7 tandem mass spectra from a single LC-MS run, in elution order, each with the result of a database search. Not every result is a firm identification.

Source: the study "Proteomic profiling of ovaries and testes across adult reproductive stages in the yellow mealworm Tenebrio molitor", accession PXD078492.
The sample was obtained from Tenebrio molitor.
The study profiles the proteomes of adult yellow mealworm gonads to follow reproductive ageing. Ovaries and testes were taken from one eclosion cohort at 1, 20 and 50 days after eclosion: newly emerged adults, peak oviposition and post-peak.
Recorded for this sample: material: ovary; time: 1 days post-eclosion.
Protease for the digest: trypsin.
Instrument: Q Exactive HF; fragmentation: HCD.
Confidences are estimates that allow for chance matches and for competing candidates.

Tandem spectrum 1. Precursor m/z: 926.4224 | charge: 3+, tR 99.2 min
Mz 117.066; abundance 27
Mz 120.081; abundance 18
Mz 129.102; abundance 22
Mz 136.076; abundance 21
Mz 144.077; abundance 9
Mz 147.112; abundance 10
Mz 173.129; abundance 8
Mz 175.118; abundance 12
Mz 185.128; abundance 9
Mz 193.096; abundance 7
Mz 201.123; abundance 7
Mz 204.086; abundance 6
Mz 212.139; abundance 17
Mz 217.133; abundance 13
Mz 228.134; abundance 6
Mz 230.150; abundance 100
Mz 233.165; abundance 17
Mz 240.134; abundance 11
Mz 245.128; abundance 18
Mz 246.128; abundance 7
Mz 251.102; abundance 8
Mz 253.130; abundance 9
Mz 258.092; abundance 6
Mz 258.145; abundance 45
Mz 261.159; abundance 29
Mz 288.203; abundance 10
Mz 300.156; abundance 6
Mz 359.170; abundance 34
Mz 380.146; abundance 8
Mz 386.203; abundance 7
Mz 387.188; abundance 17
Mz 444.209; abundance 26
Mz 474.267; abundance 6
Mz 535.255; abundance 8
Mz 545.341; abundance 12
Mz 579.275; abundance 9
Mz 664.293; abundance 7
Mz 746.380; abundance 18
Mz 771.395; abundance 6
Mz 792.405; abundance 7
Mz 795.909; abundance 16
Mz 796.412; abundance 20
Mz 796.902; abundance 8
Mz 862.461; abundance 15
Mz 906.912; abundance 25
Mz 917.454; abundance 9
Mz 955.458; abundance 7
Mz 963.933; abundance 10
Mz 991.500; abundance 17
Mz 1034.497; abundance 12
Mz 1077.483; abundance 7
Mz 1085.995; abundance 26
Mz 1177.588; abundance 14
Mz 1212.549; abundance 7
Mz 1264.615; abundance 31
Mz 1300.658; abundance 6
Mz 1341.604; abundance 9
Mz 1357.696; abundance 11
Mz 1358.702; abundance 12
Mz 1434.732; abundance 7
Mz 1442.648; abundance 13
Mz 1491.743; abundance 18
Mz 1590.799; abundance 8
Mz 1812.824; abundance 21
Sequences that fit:
1) (+57.02)-SLEGYPFNPC(+57.02)LTEEQYKEMEQK: 70%
Explained peaks:
230.150  a2
258.145  b2
359.170  int(PFN)
117.066  a1
444.209  b4
1085.995  y17 2+
906.912  y14 2+
129.102  y1-H2O
136.076  imm. Y
1812.824  y14
120.081  imm. F
245.128  int(PF)
387.188  b3
1442.648  y11
217.133  int(PF-CO)
240.134  b2-H2O
147.112  y1
963.933  y15 2+
1341.604  y10
535.255  y4
664.293  y5
955.458  y7
1212.549  y9
386.203  y3-H2O
1077.483  y17-NH3 2+
258.092  int(PC(+57.02))
300.156  int(LEG)

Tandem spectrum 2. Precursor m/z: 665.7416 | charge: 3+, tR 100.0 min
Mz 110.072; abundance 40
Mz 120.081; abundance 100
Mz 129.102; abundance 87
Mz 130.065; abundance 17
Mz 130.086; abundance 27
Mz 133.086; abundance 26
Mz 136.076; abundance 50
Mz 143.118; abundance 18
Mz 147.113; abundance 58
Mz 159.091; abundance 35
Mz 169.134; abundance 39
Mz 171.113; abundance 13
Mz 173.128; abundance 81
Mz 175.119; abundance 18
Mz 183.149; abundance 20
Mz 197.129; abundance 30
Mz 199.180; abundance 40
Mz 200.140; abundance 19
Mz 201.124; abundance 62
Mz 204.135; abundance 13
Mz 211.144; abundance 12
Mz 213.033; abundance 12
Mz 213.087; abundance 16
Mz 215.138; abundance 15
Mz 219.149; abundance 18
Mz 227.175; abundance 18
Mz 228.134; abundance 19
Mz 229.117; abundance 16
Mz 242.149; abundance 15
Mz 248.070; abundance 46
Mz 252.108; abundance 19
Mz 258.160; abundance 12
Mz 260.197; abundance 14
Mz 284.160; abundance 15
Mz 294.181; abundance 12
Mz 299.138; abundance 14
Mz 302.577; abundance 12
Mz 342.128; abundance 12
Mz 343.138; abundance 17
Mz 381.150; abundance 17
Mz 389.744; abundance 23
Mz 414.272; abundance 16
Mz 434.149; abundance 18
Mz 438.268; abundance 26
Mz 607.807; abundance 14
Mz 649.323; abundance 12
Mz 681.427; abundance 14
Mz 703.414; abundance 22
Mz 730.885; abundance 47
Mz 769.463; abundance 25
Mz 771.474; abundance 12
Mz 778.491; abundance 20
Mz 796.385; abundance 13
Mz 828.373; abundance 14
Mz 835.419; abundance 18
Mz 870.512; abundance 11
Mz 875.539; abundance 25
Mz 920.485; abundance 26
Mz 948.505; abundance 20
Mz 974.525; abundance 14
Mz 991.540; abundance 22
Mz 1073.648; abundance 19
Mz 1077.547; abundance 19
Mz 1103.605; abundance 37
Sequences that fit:
1) SIPVSPVKLPTPPPVAPLGK isolated at M+1: 90%
Explained peaks:
129.102  y1-H2O
173.128  a2
201.124  b2
147.113  y1
130.086  y1-NH3
438.268  y9 2+
875.539  y9
389.744  y8 2+
778.491  y8
1073.648  y11
414.272  y4
284.160  int(PVS)
681.427  y7
204.135  y2
294.181  int(PPV)

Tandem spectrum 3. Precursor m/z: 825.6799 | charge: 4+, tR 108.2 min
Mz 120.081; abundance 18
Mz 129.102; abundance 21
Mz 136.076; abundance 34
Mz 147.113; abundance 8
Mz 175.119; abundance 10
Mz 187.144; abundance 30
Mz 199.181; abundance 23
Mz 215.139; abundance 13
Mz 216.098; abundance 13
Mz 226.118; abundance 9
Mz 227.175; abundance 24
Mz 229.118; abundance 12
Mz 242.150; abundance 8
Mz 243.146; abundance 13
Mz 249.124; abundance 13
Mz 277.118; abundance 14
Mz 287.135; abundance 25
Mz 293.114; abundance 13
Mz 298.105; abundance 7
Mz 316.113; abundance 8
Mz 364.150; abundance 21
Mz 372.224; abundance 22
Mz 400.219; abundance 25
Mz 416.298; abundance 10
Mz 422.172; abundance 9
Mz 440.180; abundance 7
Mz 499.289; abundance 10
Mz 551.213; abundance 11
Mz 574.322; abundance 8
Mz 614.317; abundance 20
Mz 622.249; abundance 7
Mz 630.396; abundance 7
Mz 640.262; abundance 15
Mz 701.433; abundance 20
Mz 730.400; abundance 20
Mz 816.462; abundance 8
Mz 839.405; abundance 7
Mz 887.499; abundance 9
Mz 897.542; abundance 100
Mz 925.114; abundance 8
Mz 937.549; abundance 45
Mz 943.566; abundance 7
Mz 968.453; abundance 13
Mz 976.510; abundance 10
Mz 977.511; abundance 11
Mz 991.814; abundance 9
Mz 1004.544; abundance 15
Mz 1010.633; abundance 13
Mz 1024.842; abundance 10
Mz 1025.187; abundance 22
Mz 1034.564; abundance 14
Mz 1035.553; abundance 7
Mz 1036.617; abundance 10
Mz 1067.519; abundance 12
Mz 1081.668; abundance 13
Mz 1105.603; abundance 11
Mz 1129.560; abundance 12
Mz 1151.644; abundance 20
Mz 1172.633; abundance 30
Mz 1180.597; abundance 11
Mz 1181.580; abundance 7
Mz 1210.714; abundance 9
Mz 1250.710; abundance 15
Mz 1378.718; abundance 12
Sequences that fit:
1) LLVSLSTGHRDESETVDPEKAFADAQTLLR isolated at M+1: 90%
Explained peaks:
400.219  y7-NH3 2+
227.175  b2
199.181  a2
730.400  y13 2+
701.433  y6
120.081  imm. F
1034.564  y9
1378.718  b13-NH3
1105.603  y10
175.119  y1
1024.842  y28 3+
887.499  y8
991.814  y27 3+
925.114  y25 3+
816.462  y7
630.396  y5

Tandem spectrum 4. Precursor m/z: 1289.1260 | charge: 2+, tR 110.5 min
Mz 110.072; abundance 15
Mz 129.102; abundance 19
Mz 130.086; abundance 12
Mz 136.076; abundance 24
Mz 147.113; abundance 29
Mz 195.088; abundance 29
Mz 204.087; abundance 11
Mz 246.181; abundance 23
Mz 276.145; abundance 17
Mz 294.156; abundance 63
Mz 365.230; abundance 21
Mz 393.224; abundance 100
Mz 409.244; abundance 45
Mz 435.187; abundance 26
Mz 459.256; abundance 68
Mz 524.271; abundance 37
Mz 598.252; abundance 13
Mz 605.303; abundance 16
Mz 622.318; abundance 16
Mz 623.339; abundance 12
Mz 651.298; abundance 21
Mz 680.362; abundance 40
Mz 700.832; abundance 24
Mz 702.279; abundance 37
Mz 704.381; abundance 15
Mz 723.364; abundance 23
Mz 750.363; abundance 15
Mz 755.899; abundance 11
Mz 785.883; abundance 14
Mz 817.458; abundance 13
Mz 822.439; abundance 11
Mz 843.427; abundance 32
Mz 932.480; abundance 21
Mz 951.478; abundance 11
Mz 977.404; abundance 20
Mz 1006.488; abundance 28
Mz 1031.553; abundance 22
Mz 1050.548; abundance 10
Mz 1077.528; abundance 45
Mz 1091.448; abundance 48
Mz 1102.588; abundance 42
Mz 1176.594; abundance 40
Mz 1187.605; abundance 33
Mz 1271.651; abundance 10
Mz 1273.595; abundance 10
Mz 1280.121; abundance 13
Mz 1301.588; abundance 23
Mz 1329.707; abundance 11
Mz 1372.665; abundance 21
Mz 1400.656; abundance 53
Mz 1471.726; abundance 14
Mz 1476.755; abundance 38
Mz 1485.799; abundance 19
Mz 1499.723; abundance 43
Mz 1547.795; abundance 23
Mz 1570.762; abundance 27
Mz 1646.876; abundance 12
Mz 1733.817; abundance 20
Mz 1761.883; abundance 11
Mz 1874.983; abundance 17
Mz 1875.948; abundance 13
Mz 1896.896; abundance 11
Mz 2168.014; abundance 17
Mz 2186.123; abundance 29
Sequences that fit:
1) SDNRNDFQNPLVVAYYGVDYVK isolated at M+1: 99%
Explained peaks:
1400.656  b12
1091.448  b9
1077.528  y9
409.244  y3
1499.723  b13
680.362  y6
1176.594  y10
524.271  y4
702.279  b6
1187.605  y20 2+
843.427  y7
147.113  y1
1006.488  y8
1570.762  b14
435.187  int(YGVD)
700.832  b12 2+
136.076  imm. Y
246.181  y2
1301.588  b11
651.298  b11 2+
1372.665  a12
977.404  b8
1733.817  b15
1485.799  y13
129.102  y1-H2O
2168.014  b19
1874.983  y16
750.363  b13 2+
1471.726  a13
785.883  b14 2+
1280.121  precursor-NH3 2+
623.339  y5
130.086  y1-NH3
1896.896  b16
1273.595  a11

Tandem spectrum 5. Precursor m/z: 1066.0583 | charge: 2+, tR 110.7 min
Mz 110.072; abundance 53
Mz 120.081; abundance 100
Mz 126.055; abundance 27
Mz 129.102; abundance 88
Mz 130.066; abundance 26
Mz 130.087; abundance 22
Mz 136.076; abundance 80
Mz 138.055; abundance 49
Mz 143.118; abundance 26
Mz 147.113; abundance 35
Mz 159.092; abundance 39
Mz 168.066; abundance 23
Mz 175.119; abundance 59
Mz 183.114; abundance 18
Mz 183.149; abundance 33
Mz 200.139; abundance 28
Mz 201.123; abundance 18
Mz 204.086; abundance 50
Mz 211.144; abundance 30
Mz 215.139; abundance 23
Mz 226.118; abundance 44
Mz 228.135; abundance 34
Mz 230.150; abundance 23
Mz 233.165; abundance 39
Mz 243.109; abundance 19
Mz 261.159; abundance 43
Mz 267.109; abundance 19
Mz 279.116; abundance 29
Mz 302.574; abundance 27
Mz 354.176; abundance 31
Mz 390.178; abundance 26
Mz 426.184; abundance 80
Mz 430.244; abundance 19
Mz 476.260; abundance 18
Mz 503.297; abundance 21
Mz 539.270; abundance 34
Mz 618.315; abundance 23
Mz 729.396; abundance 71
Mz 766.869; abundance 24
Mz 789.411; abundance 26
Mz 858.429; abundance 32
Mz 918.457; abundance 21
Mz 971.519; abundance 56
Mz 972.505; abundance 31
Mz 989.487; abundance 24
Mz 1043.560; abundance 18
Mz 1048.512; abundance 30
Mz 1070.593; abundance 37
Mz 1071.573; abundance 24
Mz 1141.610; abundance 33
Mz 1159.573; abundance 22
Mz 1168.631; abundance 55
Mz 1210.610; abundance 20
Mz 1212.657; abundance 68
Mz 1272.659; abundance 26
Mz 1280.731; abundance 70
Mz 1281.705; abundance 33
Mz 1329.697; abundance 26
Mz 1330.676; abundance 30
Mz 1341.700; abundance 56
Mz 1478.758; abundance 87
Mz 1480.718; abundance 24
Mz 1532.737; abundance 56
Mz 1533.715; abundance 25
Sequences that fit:
1) MFFLIHEAAVLEPETQVR isolated at M+1: 99%
Explained peaks:
120.081  imm. F
1478.758  y13
426.184  b3
729.396  y6
1212.657  y11
175.119  y1
971.519  y8
1341.700  y12
110.072  imm. H
1070.593  y9
539.270  b4
1141.610  y10
858.429  y7
279.116  b2
1272.659  b11
789.411  b6
989.487  b8
503.297  y4
918.457  b7

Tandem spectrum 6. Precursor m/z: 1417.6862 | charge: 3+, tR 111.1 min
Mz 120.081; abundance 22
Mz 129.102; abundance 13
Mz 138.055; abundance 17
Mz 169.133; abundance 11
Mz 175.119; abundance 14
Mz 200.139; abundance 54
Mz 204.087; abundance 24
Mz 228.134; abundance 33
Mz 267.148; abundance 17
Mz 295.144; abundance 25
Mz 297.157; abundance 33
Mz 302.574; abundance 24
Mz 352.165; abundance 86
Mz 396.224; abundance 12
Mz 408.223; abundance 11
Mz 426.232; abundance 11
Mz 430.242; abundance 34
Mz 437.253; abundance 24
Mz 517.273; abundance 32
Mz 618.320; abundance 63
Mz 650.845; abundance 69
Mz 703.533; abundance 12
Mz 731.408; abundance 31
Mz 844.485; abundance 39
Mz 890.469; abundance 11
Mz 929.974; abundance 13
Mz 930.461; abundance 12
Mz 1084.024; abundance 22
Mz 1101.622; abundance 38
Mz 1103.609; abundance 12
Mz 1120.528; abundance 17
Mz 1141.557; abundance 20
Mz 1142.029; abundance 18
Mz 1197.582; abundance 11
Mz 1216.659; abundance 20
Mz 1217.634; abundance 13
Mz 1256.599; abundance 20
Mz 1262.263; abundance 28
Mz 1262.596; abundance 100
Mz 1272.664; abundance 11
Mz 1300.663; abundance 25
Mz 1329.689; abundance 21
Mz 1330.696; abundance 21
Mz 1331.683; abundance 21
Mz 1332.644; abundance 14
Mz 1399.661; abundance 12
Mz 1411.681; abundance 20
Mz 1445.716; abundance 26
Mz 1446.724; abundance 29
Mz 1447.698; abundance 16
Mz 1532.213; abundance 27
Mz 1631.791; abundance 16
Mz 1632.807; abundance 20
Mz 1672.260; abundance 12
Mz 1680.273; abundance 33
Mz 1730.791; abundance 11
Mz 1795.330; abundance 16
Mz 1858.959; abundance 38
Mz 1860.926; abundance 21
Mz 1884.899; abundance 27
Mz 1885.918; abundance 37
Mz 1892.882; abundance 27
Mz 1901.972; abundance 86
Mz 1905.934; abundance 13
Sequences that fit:
1) FFGLPVGATPAQPTKENPDDFAYLC(+57.02)PDGTRVPVTGTPC(+57.02)R isolated at M+2: 90%
Explained peaks:
352.165  b3
650.845  y12 2+
1680.273  y30 2+
297.157  int(PAQ)
228.134  int(VGA)
1892.882  y35 2+
1532.213  y27 2+
295.144  b2
1300.663  y12
120.081  imm. F
1084.024  y19 2+
1141.557  y20 2+
267.148  a2
1631.791  y29 2+
175.119  y1
1730.791  y31 2+
426.232  int(PVGAT)
890.469  b9

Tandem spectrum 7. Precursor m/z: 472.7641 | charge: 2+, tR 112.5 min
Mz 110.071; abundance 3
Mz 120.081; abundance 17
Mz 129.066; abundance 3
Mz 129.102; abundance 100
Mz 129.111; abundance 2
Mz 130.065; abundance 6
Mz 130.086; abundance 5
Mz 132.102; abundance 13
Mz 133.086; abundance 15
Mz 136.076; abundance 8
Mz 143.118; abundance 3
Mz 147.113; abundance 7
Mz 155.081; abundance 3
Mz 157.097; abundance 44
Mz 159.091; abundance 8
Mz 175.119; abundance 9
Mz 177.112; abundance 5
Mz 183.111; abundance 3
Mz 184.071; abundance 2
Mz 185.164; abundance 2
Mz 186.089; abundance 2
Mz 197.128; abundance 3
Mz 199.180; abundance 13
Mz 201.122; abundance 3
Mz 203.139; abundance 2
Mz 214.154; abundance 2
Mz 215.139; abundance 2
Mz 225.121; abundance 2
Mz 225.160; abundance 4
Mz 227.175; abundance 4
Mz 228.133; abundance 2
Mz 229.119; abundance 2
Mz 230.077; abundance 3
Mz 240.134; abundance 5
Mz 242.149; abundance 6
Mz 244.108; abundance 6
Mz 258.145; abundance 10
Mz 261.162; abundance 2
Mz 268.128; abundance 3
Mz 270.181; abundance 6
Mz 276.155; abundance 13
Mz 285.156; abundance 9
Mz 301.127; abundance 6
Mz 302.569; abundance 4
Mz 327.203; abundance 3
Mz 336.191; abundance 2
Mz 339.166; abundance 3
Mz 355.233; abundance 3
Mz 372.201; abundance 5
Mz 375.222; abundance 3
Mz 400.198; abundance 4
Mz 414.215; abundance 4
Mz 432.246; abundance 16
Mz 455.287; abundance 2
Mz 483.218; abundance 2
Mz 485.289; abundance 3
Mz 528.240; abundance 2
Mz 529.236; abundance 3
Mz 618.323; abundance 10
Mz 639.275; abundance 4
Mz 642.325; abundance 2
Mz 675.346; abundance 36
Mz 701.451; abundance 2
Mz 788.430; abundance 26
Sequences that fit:
1) (+43.01)-ILGWGVEK: 90%
Explained peaks:
129.102  a1
157.097  b1
675.346  y6
788.430  y7
432.246  y4
276.155  y2
258.145  y2-H2O
618.323  y5
159.091  imm. W
147.113  y1
270.181  b2
244.108  int(GW)
130.086  y1-NH3
414.215  int(LGWG)
400.198  int(GWGV)
201.122  int(VE-CO)
327.203  b3
375.222  y3
229.119  int(VE)